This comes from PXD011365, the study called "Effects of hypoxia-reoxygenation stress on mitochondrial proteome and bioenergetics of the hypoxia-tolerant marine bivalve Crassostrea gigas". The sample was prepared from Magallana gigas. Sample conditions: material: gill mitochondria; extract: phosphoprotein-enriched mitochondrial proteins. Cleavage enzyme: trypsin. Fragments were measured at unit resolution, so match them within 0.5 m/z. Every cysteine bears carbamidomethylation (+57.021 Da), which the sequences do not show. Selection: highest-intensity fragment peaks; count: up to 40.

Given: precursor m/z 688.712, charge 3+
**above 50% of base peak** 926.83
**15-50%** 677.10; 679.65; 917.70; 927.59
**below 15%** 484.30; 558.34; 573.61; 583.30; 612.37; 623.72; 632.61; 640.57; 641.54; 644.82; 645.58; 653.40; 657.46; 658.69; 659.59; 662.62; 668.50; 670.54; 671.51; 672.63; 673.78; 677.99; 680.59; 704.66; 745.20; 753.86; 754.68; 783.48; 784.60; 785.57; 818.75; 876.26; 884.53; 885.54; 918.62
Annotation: 926.83 = y17++ | 917.70 = y17-H2O++ | 876.26 = y16++ | 783.48 = y7 | 632.61 = b12-H2O++ | 704.66 = y13++ | 753.86 = y14++ | 641.54 = b12++ | 657.46 = b6 | 484.30 = y4 | 640.57 = y12++ | 583.30 = y5 | 884.53 = y8 | 558.34 = b5 | 784.60 = y7 M+1
First choice: IVTDEVKPALNTVTVSSYK
Certainty: 99%
Lower-ranked matches: none in contention
Chemical formula: C92H154N22O31
Calculated monoisotopic mass: 2063.1150 Da
Bonds covered: 9 of 18
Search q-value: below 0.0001
Observed mass: 2063.114 Da